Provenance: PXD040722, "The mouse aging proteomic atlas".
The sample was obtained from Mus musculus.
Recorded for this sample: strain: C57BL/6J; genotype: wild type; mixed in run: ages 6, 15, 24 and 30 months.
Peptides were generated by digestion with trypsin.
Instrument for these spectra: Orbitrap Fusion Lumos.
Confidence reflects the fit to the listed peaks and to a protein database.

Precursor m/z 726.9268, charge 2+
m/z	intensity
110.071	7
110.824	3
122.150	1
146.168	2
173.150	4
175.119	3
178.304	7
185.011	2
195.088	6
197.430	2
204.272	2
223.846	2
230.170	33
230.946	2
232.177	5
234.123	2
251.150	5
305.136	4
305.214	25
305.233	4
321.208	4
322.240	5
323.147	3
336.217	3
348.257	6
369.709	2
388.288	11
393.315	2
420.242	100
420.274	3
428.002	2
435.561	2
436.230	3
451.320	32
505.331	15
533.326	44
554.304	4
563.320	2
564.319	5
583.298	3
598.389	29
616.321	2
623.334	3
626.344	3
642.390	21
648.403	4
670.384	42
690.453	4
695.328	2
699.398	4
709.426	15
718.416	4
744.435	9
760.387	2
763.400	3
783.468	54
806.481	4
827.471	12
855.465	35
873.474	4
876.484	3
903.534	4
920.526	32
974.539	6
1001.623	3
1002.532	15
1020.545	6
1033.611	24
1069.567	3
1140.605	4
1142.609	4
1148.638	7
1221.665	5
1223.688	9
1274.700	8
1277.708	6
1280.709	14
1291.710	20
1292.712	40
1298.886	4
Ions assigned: y_1 +K(+304.21) 451.32, y_2 +F 598.39, y_4 +GQ 783.47, y_5 +H 920.53, y_6 +I 1033.61, b_1 +(+304.21)-D 420.24, b_2 +I 533.33, b_3 +H 670.38, b_5 +GQ 855.47, b_6 +F 1002.53, y_3-NH3 709.43, a_2 505.33, a_3 642.39, a_5 827.47, a_6 974.54, precursor-NH3++ 718.42, internal-HG 195.09, internal-IH 251.15, internal-HGQ 323.15, internal-IHGQ 436.23, imm(H) 110.07, cleaved tag 305.21
Candidate: (+304.21)-DIHGQFK(+304.21)
Reliability: 0.90
Modified residues: a TMTpro tag on the N-terminus and a TMTpro tag on K7
Formula: C54[13C]14H107N13[15N]4O17
Calculated monoisotopic mass: 1451.8382 Da
Precursor mass error: +0.6 ppm